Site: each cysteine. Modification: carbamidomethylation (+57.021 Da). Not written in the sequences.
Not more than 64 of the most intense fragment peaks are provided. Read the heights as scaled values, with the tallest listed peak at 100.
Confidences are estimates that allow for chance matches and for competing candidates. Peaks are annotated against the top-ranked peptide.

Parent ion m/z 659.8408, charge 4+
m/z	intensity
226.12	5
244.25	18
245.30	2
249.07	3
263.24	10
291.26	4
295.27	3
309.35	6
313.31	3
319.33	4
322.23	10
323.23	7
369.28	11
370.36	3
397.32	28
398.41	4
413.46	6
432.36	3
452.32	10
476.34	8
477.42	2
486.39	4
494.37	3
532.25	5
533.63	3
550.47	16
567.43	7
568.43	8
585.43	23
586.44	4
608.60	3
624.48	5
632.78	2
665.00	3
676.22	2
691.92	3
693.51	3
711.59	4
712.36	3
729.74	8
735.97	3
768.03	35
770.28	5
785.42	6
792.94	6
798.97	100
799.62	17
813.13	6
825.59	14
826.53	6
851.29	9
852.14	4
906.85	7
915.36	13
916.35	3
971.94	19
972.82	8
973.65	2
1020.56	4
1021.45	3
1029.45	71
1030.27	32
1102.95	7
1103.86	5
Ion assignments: none
ID: no reliable match
Neutral mass: 2635.334 Da

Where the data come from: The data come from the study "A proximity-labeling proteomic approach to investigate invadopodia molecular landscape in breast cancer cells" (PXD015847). The sample derives from Homo sapiens. Recorded for this sample: strain: MDA-MB-231; material: cells; extract: avidin pulldown of biotinylated proteins. Peptides were generated by digestion with trypsin. Mass spectrometer used: LTQ Orbitrap Velos. Fragment m/z values are accurate only to about 0.5.